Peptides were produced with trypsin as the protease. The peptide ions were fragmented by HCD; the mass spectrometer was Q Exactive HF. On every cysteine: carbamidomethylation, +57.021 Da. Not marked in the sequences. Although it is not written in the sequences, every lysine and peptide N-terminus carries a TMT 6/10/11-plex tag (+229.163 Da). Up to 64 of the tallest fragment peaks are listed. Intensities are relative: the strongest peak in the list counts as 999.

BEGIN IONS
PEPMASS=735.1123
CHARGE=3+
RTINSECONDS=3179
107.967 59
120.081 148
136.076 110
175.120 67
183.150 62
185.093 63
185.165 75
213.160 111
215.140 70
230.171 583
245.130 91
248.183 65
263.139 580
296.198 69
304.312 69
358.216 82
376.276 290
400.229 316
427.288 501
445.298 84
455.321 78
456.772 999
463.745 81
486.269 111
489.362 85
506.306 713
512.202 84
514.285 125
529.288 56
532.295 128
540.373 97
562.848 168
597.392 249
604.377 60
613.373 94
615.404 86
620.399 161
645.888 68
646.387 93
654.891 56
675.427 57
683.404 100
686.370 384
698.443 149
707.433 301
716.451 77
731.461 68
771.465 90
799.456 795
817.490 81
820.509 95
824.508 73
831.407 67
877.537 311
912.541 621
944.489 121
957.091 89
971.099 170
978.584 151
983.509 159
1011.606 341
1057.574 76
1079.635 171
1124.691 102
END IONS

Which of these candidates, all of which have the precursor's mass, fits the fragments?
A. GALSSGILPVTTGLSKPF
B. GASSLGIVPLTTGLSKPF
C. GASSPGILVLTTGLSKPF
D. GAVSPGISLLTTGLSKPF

The answer is C, GASSPGILVLTTGLSKPF. Count of matched b and y ions: 9 for A, 11 for B, 14 for C and 10 for D.

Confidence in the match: 99%
Annotation: y2 = 263.139; y3 = 620.399; y4 = 707.433; y5 = 820.509; y6 = 877.537; y7 = 978.584; y8 = 1079.635; b4 = 532.295; b6 = 686.370; b7 = 799.456; b8 = 912.541; b9 = 1011.606; b10 = 1124.691; b16 2+ = 971.099; y2-H2O = 245.130; b4-H2O = 514.285; int GLSK = 615.404; imm. F = 120.081; tag ion = 230.171